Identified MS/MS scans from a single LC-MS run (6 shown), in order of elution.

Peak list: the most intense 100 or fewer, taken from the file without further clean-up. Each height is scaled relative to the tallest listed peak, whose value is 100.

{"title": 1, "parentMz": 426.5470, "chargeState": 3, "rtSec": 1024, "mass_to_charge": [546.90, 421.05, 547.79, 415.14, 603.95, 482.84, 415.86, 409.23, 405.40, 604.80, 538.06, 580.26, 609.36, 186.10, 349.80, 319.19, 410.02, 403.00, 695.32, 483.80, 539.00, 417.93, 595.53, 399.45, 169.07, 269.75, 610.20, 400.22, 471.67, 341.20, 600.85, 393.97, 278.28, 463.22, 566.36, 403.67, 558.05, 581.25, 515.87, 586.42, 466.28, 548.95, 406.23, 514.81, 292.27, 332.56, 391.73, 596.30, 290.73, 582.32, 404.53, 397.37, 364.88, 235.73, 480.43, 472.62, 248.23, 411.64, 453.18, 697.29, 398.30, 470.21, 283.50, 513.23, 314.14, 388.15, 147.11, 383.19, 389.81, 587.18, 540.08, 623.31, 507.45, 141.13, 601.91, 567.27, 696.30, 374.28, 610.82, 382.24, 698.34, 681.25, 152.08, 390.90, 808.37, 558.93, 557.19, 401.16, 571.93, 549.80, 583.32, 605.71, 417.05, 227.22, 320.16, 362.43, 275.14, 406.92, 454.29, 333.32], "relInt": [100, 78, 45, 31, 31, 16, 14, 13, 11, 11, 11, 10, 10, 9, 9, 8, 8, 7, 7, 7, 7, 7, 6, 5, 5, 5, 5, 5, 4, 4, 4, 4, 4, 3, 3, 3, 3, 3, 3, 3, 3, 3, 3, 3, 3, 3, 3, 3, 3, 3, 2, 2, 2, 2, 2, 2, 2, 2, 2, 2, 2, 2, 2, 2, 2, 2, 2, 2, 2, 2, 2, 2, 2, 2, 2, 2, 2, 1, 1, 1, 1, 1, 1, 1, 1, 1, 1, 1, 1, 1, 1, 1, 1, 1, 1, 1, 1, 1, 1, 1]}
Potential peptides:
1. ANQRLDNM[Oxidation]ATK	99%
Chemical formula: C50H88N18O19S; Mass error: -0.2 ppm; Explained intensity: 36%; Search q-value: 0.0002; Taxon: Escherichia coli
Peaks accounted for:
b2-17	169.07
b2	186.10
y2	248.23
y5^2	290.73
b5^2	292.27
y3	319.19
b6^2	349.80
y4	466.28
y8^2	482.84
b9^2	515.87
y9-18^2	538.06
y9^2	546.90
y5	580.26
y5 isotope	581.25
y10^2	603.95
y6	695.32
y6 isotope	696.30

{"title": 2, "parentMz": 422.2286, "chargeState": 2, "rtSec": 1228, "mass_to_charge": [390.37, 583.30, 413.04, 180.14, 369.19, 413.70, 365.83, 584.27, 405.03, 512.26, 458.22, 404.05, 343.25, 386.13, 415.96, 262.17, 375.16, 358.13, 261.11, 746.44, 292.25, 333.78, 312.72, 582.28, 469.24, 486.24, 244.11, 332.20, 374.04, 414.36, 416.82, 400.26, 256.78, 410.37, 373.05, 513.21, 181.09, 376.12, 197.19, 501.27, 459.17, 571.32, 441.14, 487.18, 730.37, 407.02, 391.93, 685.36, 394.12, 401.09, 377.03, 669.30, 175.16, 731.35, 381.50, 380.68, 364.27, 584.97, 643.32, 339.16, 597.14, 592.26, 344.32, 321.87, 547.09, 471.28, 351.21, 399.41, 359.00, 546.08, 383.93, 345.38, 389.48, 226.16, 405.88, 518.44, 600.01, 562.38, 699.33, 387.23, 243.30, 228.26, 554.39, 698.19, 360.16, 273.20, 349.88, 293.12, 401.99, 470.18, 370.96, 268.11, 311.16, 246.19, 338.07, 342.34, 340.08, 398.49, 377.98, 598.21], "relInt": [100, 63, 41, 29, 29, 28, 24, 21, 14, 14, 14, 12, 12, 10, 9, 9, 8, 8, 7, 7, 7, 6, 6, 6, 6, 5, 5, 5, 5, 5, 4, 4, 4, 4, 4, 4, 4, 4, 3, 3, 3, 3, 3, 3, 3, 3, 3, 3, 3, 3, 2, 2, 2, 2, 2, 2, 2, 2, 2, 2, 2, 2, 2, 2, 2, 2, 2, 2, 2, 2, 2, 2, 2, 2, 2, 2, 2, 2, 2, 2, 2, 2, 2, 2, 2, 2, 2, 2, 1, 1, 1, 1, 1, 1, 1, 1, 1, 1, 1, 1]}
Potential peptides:
1. IM[Oxidation]AHLSR	99%
Chemical formula: C35H62N12O10S; Mass error: -0.7 ppm; Explained intensity: 32%; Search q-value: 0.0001; Taxon: Escherichia coli
Peaks accounted for:
y1	175.16
b2	261.11
y2	262.17
b3	332.20
y6^2	365.83
y3	375.16
precursor-18^2	413.04
b4	469.24
b4 isotope	470.18
y4	512.26
y4 isotope	513.21
b5	582.28
y5	583.30
y5 isotope	584.27
b6	669.30
y6	730.37

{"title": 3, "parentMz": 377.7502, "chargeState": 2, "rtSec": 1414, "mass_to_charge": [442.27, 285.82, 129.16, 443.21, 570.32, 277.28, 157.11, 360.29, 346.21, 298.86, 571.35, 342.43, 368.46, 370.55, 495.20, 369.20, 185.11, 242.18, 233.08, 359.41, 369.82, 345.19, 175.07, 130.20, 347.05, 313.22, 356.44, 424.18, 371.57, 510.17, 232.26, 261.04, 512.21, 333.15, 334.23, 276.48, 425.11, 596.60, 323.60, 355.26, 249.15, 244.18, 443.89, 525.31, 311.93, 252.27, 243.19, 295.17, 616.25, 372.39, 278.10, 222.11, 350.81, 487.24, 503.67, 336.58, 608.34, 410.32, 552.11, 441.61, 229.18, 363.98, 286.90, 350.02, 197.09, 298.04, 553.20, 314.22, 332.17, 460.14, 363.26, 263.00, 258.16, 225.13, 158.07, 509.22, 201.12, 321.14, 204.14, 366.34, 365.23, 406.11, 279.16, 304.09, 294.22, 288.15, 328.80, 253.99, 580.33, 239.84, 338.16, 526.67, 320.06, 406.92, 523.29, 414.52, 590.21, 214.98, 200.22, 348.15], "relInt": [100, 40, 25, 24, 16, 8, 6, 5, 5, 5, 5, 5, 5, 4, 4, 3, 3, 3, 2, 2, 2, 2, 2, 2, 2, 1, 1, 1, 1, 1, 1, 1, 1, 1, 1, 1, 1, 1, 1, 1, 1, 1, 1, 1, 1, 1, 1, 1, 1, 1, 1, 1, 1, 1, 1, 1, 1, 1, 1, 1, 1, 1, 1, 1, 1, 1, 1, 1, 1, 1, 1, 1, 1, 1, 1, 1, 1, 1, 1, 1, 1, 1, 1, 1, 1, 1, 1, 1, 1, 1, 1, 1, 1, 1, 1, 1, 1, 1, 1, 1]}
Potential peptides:
1. ALKPLGR	99%
Chemical formula: C34H63N11O8; Mass error: -0.3 ppm; Explained intensity: 61%; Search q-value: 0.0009; Taxon: Escherichia coli
Peaks accounted for:
b2	185.11
y5^2	285.82
y6^2	342.43
y4	442.27
y4 isotope	443.21
y5	570.32
y5 isotope	571.35

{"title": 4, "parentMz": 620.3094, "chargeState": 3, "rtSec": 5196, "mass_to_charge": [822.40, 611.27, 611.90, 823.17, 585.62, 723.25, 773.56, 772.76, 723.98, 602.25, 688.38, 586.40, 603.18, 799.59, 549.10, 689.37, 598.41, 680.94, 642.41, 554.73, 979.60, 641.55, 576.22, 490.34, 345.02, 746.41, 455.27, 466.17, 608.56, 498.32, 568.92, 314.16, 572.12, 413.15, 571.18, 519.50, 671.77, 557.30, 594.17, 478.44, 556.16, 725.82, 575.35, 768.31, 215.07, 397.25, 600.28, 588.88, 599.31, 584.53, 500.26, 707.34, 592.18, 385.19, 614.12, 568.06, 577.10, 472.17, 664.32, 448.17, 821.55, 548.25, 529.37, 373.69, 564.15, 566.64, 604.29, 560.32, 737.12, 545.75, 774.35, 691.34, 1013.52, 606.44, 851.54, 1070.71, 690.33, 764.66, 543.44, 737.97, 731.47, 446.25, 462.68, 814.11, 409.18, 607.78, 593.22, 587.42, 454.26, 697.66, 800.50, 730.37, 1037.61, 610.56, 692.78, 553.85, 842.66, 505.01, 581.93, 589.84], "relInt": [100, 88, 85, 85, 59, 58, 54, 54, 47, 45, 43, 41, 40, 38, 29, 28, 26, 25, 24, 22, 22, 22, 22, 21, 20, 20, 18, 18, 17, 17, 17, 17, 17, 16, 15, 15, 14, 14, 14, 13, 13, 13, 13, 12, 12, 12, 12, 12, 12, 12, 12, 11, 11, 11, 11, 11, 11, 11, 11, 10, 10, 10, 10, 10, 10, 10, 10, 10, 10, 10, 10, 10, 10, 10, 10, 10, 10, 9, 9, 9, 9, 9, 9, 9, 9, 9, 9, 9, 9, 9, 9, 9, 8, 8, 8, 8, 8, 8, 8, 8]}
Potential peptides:
1. NFALAM[Oxidation]PYLVEQGFSR	99%
Chemical formula: C85H127N21O24S; Mass error: -1.1 ppm; Explained intensity: 21%; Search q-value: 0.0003; Taxon: Escherichia coli
Peaks accounted for:
y3	409.18
b4	446.25
b8^2	462.68
y4	466.17
b9^2	519.50
b10^2	568.92
y5	594.17
y10^2	598.41
b6	664.32
y11^2	671.77
b12-18^2	688.38
y12^2	707.34
y6	723.25
b13^2	725.82
y14^2 or b14^2	799.59
y7	822.40
b9	1037.61

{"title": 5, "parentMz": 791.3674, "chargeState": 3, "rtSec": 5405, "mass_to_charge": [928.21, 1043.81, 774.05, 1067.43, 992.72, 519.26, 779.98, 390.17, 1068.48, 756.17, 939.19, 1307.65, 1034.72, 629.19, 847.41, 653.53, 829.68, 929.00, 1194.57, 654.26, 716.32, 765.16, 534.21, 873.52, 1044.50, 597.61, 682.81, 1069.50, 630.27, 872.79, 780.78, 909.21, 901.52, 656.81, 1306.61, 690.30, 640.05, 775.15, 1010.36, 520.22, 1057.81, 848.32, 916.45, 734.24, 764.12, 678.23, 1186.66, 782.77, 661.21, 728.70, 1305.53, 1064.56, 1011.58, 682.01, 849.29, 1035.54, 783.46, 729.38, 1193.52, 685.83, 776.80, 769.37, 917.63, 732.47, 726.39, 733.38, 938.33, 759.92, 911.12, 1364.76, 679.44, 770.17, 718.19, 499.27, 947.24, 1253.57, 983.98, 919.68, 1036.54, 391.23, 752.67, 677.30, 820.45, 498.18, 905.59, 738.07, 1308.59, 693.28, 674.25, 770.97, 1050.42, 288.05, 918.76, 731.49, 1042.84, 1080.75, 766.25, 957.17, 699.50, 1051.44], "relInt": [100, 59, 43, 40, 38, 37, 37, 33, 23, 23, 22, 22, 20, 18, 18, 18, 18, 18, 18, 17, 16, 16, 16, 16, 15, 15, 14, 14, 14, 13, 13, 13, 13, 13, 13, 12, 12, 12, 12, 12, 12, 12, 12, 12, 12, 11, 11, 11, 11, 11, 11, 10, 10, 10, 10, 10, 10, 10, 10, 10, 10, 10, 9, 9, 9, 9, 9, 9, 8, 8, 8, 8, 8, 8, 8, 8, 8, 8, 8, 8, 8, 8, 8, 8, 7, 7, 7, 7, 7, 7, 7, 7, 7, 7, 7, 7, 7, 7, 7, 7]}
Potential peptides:
1. WTPIMSTVM[Oxidation]EIGYDNVESQR	99%
Chemical formula: C102H158N26O35S2; Mass error: -0.9 ppm; Explained intensity: 24%; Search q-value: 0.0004; Taxon: Escherichia coli
Peaks accounted for:
b2	288.05
y3	390.17
y3 isotope	391.23
b4	498.18
y4	519.26
y4 isotope	520.22
y9^2	534.21
b5	629.19
b11^2	653.53
b12^2	682.01
b6	716.32
y12^2	728.70
y6	732.47
y7	847.41
y7 isotope	848.32
b8	916.45
y8	1010.36
y18^2	1042.84
y9-17	1050.42
y9	1067.43
y9 isotope	1068.48
b11	1305.53

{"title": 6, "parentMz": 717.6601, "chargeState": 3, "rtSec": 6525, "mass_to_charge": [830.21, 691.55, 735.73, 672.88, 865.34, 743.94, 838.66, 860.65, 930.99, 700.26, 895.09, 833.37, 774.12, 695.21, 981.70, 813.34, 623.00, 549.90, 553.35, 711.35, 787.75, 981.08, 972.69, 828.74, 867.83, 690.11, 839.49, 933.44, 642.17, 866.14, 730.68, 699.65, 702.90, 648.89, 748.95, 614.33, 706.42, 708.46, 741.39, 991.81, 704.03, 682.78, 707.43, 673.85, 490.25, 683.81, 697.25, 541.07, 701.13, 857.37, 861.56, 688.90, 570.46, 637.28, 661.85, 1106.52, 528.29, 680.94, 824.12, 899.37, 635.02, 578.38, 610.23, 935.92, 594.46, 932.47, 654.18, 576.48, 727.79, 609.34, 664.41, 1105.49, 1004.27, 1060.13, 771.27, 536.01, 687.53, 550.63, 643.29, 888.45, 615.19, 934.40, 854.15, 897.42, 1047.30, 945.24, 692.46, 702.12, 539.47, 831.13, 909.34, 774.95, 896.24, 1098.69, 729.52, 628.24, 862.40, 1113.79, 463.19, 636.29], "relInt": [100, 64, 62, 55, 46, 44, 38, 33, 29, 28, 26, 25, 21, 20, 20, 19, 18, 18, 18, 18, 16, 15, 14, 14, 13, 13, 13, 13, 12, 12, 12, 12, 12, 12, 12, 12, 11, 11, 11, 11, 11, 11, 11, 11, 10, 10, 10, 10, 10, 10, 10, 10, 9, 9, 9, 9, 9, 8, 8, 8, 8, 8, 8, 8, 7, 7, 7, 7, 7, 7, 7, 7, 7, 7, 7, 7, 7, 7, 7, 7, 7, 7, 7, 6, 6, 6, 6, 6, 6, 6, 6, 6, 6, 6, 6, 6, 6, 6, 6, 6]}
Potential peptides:
1. MREC[Carbamidomethyl]NNQATQQSLKGDDR	99%
Chemical formula: C82H139N31O33S2; Mass error: -0.4 ppm; Explained intensity: 5%; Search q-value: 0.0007; Taxon: Escherichia coli
Peaks accounted for:
b9^2	553.35
y15^2	867.83
y16^2	932.47
b7	933.44
b7 isotope	934.40
b8	1004.27
b9	1105.49

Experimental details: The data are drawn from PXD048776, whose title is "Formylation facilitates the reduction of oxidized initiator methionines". The biological source of the sample is Escherichia coli. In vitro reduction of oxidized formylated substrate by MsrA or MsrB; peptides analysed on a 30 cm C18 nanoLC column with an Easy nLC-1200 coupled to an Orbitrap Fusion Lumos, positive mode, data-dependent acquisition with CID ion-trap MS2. The sample: method: C18 nanoLC, Orbitrap Fusion Lumos, positive mode, DDA CID. The digesting enzyme was trypsin. Ions fragmented via CID. MS2 resolution: low (0.5 m/z tolerance).